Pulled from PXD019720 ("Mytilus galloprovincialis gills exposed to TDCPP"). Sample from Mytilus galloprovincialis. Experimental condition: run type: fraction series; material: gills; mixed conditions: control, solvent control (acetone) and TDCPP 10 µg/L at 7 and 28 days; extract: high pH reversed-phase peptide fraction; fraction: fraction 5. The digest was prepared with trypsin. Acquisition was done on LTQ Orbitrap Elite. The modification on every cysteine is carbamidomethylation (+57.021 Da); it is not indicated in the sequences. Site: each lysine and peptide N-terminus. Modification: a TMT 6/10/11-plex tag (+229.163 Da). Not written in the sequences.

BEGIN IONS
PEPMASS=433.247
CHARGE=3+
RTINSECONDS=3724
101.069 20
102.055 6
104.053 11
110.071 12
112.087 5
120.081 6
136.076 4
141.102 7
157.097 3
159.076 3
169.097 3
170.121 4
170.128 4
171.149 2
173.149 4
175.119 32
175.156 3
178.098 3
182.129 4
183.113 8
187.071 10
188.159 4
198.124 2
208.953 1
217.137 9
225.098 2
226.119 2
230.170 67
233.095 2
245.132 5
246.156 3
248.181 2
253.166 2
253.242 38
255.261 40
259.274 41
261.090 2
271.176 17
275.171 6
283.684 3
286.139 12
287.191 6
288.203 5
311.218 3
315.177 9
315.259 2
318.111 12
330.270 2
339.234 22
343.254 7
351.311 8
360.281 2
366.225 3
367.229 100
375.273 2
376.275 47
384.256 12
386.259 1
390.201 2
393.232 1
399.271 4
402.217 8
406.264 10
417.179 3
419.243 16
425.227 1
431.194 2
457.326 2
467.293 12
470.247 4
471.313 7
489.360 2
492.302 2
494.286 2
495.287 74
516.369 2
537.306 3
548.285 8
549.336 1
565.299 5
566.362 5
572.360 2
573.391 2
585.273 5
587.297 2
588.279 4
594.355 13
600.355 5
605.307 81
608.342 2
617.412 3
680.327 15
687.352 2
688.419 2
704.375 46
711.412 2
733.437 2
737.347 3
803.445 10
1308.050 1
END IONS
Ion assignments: y1 +R at 175.12 | y2 +L at 288.20 | y3 +M at 419.24 | y4 +E at 548.29 | y5 +G at 605.31 | y6 +V at 704.38 | y7 +V at 803.45 | b1 +H at 367.23 | b2 +Q at 495.29 | b3 +V at 594.36 | y2-NH3 at 271.18 | y3-NH3 at 402.22 | y5-H2O at 587.30 | y5-NH3 at 588.28 | y6-NH3 at 687.35 | a1 at 339.23 | a2 at 467.29 | a3 at 566.36 | int(VG) at 157.10 | int(GE-CO) at 159.08 | int(GE) at 187.07 | int(ML-CO) at 217.14 | int(EM-CO) at 233.10 | int(ML) at 245.13 | int(EM) at 261.09 | int(VGE) at 286.14 | int(GEM) at 318.11 | int(VGEM) at 417.18 | int(GEML) at 431.19 | Imm-Q at 101.07 | Imm-E at 102.06 | Imm-M at 104.05 | Imm-H at 110.07 | Imm-R-NH3 at 112.09 | intact tag at 230.17
Peptide candidates:
  HQVVGEMLR (prob. 99%)
PTMs: only the fixed ones
Elemental formula: C53[13C]4H97N16[15N]O15S
Theoretical neutral mass: 1296.7175 Da
Bond coverage: 8 of 8
Taxon: Mytilus galloprovincialis
Precursor neutral mass: 1296.719 Da
Order not fixed by the main ion series: none